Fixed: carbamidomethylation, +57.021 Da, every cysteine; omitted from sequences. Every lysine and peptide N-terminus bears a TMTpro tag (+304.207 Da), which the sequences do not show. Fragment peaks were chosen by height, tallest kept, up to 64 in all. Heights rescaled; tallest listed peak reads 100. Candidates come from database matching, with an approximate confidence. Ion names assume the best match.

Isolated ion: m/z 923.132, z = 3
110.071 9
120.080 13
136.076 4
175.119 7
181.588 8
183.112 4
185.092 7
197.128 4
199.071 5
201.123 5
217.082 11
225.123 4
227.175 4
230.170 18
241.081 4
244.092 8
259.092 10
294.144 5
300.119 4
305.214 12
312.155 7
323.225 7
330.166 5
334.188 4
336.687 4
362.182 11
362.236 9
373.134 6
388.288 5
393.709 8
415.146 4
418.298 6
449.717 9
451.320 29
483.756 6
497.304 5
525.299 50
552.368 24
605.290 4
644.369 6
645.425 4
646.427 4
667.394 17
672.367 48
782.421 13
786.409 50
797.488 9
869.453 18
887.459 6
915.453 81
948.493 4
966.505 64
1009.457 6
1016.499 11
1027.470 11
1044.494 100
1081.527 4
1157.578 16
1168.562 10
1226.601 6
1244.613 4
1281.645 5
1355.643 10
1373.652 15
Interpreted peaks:
mz,ion
451.320,y1
552.368,y2
667.394,y3
782.421,y4
869.453,y5
966.505,y6
483.756,y6++
1081.527,y7
1168.562,y8
1281.645,y9
362.236,b1
525.299,b2
672.367,b3
786.409,b4
915.453,b5
1044.494,b6
1157.578,b7
1244.613,b8
1373.652,b9
948.493,y6-H2O
1027.470,b6-NH3
1226.601,b8-H2O
1355.643,b9-H2O
497.304,a2
644.369,a3
887.459,a5
1016.499,a6
183.112,internal LS-H2O
185.092,internal PS
199.071,internal SE-H2O
201.123,internal LS
217.082,internal SE
227.175,internal IL
241.081,internal EE-H2O
244.092,internal NE
259.092,internal EE
300.119,internal SDP
312.155,internal ELS-H2O
330.166,internal ELS
373.134,internal NEE
415.146,internal DPSD
120.080,immonium F
136.076,immonium Y
305.214,tag ion
Putative peptide: GYFNEELSEILSDPSDDTK [0.99]
Mods: only the fixed ones
Chemical formula: C109[13C]14H189N23[15N]4O44
Calculated mass: 2766.3733 Da
Intensity explained: 84%
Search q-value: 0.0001
Protein: Desmoplakin (Dsp, E9Q557)
Organism: Mus musculus
Precursor neutral mass: 2766.374 Da
Order not shown by the fragments: none

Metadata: The material is from Mus musculus. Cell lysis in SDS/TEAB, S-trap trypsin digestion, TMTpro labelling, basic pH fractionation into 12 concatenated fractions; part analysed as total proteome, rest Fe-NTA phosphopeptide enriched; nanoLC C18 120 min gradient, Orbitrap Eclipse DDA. Conditions of this sample: material: chondrocytes; extract: total protein (unenriched); fraction: 07. The peptides result from digestion with trypsin.